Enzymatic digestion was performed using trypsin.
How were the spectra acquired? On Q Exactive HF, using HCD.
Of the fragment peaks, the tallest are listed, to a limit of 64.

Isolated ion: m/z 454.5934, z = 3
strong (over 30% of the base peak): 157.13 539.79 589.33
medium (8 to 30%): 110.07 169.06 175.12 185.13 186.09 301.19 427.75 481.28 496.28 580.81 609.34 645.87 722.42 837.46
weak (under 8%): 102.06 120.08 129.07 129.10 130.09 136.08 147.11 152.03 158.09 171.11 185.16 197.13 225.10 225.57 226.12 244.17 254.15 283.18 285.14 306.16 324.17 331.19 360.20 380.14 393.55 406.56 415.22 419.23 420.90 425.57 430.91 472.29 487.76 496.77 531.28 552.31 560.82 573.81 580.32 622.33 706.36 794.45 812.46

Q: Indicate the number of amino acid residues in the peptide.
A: It contains 12 residues.

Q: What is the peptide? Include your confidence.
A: ALVSHPREPLSR
Match confidence: confident

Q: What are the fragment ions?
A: [(102.06, "immonium E"), (110.07, "immonium H"), (157.13, "a(2)+"), (158.09, "y(1)-NH3+"), (175.12, "y(1)+"), (185.13, "b(2)+"), (225.10, "int(SH)"), (306.16, "int(VSH-H2O)"), (324.17, "int(VSH)"), (360.20, "y(9)+++"), (419.23, "y(7)-NH3++"), (427.75, "y(7)++"), (430.91, "y(11)+++"), (472.29, "y(4)+"), (487.76, "y(8)-NH3++"), (496.28, "y(8)++"), (531.28, "y(9)-NH3++"), (539.79, "y(9)++"), (580.32, "y(10)-H2O++"), (580.81, "y(10)-NH3++"), (589.33, "y(10)++"), (645.87, "y(11)++"), (837.46, "y(7)-NH3+")]